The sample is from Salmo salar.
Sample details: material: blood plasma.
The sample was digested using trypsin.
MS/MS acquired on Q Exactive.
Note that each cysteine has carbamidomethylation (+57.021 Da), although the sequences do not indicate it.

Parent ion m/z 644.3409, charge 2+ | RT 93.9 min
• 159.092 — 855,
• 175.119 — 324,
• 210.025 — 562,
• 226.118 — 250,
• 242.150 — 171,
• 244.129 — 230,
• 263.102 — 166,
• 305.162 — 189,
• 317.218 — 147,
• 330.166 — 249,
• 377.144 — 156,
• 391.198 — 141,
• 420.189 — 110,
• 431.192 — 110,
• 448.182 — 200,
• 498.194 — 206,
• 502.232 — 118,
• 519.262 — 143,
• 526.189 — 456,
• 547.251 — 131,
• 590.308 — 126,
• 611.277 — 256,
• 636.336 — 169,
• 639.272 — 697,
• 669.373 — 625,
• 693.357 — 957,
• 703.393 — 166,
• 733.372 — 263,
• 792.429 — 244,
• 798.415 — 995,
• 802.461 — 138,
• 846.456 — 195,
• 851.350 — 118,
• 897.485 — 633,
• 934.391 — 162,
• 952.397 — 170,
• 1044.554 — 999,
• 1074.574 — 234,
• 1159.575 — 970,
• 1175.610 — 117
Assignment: KDFVESFIFR [very high]
Modifications: none
Molecular formula: C62H90N14O16
Monoisotopic mass: 1286.6659 Da
Share of listed intensity explained: 42%
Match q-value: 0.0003
Observed mass: 1286.667 Da
Order not fixed by the main ion series: S6-F9
Assigned peaks: 175.12 [y1], 226.12 [b2-H2O], 244.13 [b2], 263.10 [internal DF], 305.16 [y2-NH3], 391.20 [b3], 669.37 [y5], 798.42 [y6], 897.49 [y7], 1044.55 [y8], 1159.58 [y9]
Likely co-fragmented peptide: ITDLLSQLEEK (2+, m/z 644.85): 330.17 [b3], 733.37 [y6], 846.46 [y7], 1074.57 [y9], 1175.61 [y10]